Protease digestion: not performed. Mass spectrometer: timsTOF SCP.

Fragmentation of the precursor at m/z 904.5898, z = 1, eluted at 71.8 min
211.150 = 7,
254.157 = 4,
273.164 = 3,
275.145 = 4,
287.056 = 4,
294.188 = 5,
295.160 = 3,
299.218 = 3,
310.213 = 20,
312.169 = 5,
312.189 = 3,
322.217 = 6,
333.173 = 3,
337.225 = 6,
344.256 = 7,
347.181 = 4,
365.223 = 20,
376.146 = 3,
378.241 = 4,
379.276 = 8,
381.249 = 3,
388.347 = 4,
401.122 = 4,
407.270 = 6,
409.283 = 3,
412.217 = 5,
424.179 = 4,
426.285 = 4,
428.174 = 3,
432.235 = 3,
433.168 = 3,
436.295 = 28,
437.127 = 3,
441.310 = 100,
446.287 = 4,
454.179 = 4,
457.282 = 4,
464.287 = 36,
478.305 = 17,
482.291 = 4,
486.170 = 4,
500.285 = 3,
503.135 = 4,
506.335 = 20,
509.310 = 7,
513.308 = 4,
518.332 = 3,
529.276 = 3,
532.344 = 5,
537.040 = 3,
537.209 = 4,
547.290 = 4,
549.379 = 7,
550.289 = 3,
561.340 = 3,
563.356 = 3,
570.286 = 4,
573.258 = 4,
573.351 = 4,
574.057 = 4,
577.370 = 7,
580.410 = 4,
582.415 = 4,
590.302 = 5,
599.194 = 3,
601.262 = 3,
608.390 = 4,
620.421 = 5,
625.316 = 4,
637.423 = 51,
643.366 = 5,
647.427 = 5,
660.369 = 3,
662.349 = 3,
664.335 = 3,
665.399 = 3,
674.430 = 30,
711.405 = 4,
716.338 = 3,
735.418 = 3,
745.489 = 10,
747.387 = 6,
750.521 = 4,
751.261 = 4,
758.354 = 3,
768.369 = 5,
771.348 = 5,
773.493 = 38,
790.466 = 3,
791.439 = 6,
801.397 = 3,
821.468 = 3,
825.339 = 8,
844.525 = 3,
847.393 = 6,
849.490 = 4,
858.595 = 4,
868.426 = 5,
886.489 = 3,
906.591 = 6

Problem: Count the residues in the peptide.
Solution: Its length is 9 residues.

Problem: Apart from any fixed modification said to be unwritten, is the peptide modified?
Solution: No.

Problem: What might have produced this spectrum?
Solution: GPLPVPLVL, 0.99

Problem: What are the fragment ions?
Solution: 294.188: PVP internal; 310.213: LPV internal; 337.225: a4; 344.256: y3; 365.223: b4; 407.270: PLPV internal; 409.283: VPLV internal; 436.295: a5; 441.310: y4; 446.287: b5-H2O; 464.287: b5; 506.335: PVPLV internal; 561.340: b6; 637.423: y6; 674.430: b7; 750.521: y7; 773.493: b8

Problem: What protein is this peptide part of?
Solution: Actin-related protein 5 (ACTR5, Q9H9F9), residues 27 to 35.